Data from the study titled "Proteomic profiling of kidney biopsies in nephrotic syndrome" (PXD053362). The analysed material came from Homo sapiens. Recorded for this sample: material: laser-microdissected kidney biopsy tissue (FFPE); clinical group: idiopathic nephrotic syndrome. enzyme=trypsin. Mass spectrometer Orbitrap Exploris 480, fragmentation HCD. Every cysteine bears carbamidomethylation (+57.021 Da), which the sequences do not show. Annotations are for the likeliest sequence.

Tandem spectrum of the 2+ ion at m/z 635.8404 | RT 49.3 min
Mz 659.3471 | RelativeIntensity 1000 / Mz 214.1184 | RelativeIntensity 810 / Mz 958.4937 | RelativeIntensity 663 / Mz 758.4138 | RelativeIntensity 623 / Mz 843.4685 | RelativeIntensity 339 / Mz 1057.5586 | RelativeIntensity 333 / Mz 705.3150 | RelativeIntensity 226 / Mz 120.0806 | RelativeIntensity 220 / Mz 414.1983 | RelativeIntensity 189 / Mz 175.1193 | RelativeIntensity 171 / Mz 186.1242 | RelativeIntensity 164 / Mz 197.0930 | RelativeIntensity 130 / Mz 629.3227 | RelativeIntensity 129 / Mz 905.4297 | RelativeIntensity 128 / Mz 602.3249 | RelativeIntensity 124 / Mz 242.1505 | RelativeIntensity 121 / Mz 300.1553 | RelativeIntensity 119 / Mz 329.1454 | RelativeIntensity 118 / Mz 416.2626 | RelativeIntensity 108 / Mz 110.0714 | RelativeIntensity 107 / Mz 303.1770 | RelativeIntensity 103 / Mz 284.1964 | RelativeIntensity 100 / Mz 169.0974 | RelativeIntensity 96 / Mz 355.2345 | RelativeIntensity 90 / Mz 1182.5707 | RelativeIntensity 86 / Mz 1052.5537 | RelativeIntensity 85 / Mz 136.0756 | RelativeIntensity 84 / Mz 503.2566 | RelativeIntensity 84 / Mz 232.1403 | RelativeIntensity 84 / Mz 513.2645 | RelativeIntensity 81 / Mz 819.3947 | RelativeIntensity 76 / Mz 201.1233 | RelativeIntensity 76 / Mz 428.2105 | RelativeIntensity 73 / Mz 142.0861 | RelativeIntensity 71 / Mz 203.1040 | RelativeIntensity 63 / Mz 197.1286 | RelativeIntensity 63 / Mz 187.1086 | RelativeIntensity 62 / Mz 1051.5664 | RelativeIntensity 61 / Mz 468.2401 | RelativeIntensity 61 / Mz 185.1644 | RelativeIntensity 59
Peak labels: none made
Proposed sequence: unidentified